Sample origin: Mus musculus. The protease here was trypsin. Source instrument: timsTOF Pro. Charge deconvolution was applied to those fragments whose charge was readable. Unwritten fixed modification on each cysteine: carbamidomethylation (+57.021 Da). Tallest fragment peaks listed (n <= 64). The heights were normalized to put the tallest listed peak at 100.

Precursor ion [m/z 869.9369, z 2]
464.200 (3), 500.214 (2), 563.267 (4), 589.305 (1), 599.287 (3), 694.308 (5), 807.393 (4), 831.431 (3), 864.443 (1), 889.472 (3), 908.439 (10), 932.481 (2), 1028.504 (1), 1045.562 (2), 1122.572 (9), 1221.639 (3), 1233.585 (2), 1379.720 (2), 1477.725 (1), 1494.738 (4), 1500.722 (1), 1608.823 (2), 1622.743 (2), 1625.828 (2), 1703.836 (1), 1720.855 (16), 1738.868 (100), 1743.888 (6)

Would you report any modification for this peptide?
Yes. Present: hydroxyisobutyrylation on K7.

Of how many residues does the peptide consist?
A total of 15 residues.

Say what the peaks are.
y4 at 464.200, b5-18 at 500.214, y5 at 563.267, b6-18 at 599.287, y6 at 694.308, y7 at 807.393, b7 at 831.431, y8 at 908.439, b8 at 932.481, b9 at 1045.562, y9 at 1122.572, y10 at 1221.639, y12 at 1379.720, y13-17 at 1477.725, y13 at 1494.738, prec at 1738.868

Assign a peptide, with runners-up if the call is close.
MLDGTVK[+86.0368]TIMVDDSK (90%)

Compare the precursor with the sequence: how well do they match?
The expected m/z is 869.9337, making the error +3.7 ppm.

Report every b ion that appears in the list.
b7, b8 and b9.

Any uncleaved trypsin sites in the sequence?
No missed cleavages.